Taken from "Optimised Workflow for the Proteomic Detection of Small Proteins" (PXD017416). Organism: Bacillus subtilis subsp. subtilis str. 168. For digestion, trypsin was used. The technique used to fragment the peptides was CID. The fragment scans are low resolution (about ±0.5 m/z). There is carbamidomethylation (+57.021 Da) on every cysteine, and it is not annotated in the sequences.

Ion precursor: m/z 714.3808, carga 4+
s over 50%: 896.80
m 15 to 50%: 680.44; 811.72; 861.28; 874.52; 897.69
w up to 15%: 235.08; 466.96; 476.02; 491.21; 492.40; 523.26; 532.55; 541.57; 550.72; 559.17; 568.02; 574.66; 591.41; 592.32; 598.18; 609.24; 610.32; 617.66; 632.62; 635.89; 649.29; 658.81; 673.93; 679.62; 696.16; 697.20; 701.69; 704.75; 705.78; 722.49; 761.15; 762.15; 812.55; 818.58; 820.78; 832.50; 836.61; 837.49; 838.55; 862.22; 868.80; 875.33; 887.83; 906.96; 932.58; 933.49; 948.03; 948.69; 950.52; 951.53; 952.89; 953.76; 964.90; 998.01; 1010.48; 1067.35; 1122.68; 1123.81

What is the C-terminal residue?
K (lysine).

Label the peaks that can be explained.
632.62 y10++ | 761.15 y12++ | 811.72 y13++ | 861.28 y14++ | 896.80 y15++ | 598.18 y15+++ | 1123.81 y19++ | 874.52 y23+++ | 906.96 y24+++ | 235.08 b2 | 609.24 b6 | 722.49 b7 | 836.61 b8 | 950.52 b9 | 476.02 b9++ | 705.78 y18-H2O+++ | 591.41 b6-H2O | 932.58 b9-H2O | 466.96 b9-H2O++ | 610.32 b6 isotope

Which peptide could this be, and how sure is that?
HPGFAVLNNIAVTQEGRPLFENRFK (high)

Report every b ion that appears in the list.
b2, b6, b7, b8 and b9.

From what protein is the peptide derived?
Heme-degrading monooxygenase HmoB (hmoB, P38049), residues 63 to 87.

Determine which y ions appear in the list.
y10, y12, y13, y14, y15, y19, y23 and y24.